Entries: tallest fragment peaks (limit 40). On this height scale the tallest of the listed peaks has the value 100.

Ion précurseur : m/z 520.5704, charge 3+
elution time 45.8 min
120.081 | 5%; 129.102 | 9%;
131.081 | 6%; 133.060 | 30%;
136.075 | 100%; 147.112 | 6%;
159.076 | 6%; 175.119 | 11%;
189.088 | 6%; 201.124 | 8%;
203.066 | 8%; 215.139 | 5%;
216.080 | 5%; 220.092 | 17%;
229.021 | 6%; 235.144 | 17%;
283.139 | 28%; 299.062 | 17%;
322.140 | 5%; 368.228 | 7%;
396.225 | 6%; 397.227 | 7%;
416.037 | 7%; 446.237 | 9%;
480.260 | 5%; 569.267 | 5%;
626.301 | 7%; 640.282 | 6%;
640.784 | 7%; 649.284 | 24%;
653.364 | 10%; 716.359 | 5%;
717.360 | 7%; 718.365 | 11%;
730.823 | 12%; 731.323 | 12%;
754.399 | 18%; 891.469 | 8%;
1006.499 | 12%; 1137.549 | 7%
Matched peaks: immonium Y 136.08; y_1 175.12; TI internal 215.14; a_2 235.14; y_7^2+ 446.24; y_9^2+ 569.27; y_10-H2O^2+ 640.28; y_10-NH3^2+ 640.78; y_10^2+ 649.28; y_5 653.36; y_11^2+ 730.82; y_11^2+ isotope 731.32; y_6 754.40; y_7 891.47; y_8 1006.50; y_9 1137.55
Best hit: VYC[+57.0215]MDHTYTTIR (0.99)
Calculated mass: 1558.6908 Da | Mass error: -0.9 ppm | Intensity explained: 54% | Cleavages seen: 8 of 11 | Source protein: Rap guanine nucleotide exchange factor 4 (RAPGEF4, Q8WZA2) | Taxon: Homo sapiens | Precursor neutral mass: 1558.689 Da

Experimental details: The material is from Homo sapiens. The sample: material: frontal cortex; clinical group: Alzheimer's disease. Proteins were proteolysed with trypsin. Mass spectrometer: Orbitrap Eclipse. Fragmentation method: HCD.